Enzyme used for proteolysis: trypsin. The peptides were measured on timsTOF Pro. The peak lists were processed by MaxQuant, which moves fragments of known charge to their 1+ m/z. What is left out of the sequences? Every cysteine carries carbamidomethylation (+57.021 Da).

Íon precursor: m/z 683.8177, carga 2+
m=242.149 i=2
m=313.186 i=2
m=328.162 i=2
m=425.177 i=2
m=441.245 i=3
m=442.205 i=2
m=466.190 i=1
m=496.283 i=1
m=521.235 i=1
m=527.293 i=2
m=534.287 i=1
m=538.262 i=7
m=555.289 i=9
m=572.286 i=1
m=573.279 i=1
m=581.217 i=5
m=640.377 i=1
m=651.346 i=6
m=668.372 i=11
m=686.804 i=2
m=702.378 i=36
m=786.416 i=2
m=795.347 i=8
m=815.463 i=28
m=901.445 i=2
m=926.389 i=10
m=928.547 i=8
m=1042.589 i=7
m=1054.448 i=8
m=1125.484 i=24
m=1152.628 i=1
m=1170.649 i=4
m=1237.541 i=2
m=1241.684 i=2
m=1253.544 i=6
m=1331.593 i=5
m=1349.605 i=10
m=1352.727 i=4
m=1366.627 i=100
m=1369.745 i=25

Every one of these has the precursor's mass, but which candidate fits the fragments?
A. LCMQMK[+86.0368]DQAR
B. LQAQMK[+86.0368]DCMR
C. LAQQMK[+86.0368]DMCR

Best fit: B
Matching the b and y ions to the spectrum gives 1 for A, 13 for B and 11 for C.

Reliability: fairly high
Annotated peaks: 242.149 = b2, 313.186 = b3, 328.162 = int. QAQ, 441.245 = b4, 466.190 = y3, 572.286 = b5, 581.217 = y4, 786.416 = b6, 795.347 = y5, 901.445 = b7, 926.389 = y6, 1054.448 = y7, 1125.484 = y8, 1253.544 = y9, 1366.627 = p